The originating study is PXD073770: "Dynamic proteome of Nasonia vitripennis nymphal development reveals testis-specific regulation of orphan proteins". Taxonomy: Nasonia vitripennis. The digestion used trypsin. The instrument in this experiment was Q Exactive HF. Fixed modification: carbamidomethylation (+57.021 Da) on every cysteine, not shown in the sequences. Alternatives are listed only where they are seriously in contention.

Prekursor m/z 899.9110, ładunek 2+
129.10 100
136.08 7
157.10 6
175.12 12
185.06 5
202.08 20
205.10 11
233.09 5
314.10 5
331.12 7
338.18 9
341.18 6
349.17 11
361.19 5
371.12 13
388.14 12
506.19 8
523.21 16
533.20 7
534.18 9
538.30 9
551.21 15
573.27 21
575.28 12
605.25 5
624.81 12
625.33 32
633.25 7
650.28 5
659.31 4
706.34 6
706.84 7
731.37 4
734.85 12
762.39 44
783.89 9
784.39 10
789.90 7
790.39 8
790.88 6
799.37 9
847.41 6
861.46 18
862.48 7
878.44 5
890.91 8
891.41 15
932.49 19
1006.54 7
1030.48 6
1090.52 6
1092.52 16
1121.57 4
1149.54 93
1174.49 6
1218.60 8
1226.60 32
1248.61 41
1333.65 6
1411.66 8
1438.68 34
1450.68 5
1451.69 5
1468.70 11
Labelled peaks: y1 = 175.12, y2 = 338.18, y4 = 538.30, y5 = 625.33, y6 = 762.39, y7 = 861.46, y8 = 932.49, y9 = 1092.52, y10 = 1149.54, y10^2+ = 575.28, y11 = 1248.61, y11^2+ = 624.81, y12 = 1411.66, y12^2+ = 706.34, y13 = 1468.70, y13^2+ = 734.85, y14^2+ = 799.37, b2 = 202.08, b3 = 331.12, b4 = 388.14, b5 = 551.21, b6 = 650.28, b11 = 1174.49, y13-H2O = 1450.68, b2-NH3 = 185.06, b3-NH3 = 314.10, b4-NH3 = 371.12, b5-H2O = 533.20, b5-NH3 = 534.18, b6-NH3 = 633.25, a5 = 523.21, p-H2O^2+ = 890.91, int VG-CO = 129.10, int VG = 157.10, Imm-Y = 136.08, y12^2+ M+1 = 706.84, p-H2O^2+ M+1 = 891.41, y13-H2O M+1 = 1451.69
Putative peptide: SNEGYVGCAVHSTVYR
ID confidence: confident, 99%
Alternative assignments: -
Formula: C76H115N23O26S; Theoretical neutral mass: 1797.8104 Da; Precursor mass error: -1.7 ppm; Intensity explained: 72%
Likely interfering peptide: TMKPDPVGAKDYFKDS, 2+, precursor 899.94. Ions: b2 = 233.09, y3 = 349.17, b3 = 361.19, b5 = 573.27, y9 = 1030.48, y11 = 1226.60, y13 = 1438.68